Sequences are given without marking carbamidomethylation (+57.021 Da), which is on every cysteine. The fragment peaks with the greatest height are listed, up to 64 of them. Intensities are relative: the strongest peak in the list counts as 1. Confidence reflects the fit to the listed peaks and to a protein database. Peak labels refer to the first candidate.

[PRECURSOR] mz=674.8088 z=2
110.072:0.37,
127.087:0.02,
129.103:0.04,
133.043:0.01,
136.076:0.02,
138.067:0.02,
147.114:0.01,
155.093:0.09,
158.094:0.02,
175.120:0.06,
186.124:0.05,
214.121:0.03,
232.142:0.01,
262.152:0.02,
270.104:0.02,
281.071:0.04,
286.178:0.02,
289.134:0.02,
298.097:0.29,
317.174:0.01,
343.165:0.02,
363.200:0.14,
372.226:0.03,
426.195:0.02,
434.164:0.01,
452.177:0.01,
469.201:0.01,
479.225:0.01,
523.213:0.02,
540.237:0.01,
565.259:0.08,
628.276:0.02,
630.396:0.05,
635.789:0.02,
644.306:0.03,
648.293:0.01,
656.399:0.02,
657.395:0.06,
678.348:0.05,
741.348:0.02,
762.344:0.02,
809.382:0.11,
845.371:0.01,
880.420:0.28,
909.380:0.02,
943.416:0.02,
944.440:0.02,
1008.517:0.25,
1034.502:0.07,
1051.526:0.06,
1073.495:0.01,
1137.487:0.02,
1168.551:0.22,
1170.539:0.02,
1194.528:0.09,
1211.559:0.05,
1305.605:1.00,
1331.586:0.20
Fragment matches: 175.120 -> y1, 262.152 -> y2, 363.200 -> y3, 565.259 -> y5, 678.348 -> y6, 809.382 -> y7, 880.420 -> y8, 1051.526 -> y9, 1211.559 -> y10, 298.097 -> b2, 469.201 -> b3, 540.237 -> b4, 158.094 -> y1-NH3, 1034.502 -> y9-NH3, 1194.528 -> y10-NH3, 452.177 -> b3-NH3, 523.213 -> b4-NH3, 270.104 -> a2, 110.072 -> imm(H), 133.043 -> imm(C(cam))
Rank 1: HCK[Carbamyl]AMLSDTSR (prob. 90%)
Modified residues: carbamylation on K3
Chemical formula: C52H89N19O19S2
Calculated monoisotopic mass: 1347.6024 Da
Share of listed intensity explained: 42%
Cleavages seen: 9 of 10
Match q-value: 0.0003
Measured neutral mass: 1347.603 Da
Order taken from the database: S7-D8

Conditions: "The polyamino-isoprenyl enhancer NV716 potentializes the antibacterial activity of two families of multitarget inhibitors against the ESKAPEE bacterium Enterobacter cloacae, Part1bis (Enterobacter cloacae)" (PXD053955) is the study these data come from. Taxonomy: Enterobacter cloacae. Conditions of this sample: strain: ATCC 23355; material: cell lysate; extract: streptavidin enrichment of click-labelled proteins. Proteolysis: trypsin. Recorded on Q Exactive Plus. Note that fragments of known charge are reported as if singly charged.